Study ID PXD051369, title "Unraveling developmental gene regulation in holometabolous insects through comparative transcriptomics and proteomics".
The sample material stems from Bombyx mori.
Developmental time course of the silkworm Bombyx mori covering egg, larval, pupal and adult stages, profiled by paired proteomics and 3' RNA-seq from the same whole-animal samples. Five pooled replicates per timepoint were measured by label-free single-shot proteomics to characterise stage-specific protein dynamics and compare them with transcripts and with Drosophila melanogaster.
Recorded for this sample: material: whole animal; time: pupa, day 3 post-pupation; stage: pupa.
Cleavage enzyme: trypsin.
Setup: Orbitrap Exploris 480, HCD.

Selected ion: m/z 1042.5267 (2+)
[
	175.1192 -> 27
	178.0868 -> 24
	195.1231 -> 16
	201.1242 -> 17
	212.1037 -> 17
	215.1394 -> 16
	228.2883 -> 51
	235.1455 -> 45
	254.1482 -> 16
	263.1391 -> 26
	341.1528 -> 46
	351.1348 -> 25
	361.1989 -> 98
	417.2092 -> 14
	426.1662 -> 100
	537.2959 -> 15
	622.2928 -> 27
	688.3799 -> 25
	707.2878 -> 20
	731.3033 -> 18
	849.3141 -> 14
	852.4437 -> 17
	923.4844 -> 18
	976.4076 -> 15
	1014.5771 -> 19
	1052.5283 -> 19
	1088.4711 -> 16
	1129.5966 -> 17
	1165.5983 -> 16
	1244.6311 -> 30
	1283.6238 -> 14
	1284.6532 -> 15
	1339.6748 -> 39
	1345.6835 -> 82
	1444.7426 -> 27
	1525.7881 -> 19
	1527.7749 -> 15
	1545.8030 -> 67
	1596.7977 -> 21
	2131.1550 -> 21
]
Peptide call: (ac)-YYGITVTDDNLVVIDWR
Reliability: strong, 85%
Lower-ranked matches: n/a
Molecular formula: C96H142N22O30 | Calculated mass: 2083.0262 Da | Mass error: +6.1 ppm | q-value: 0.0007
Peak assignments:
175.1192	y1
361.1989	y2
688.3799	y5
1014.5771	y8
1129.5966	y9
1244.6311	y10
1345.6835	y11
1444.7426	y12
1545.8030	y13
426.1662	b3
1527.7749	y13-H2O
351.1348	b2-H2O
622.2928	b5-H2O
178.0868	a1
341.1528	a2
201.1242	TV internal
215.1394	IT internal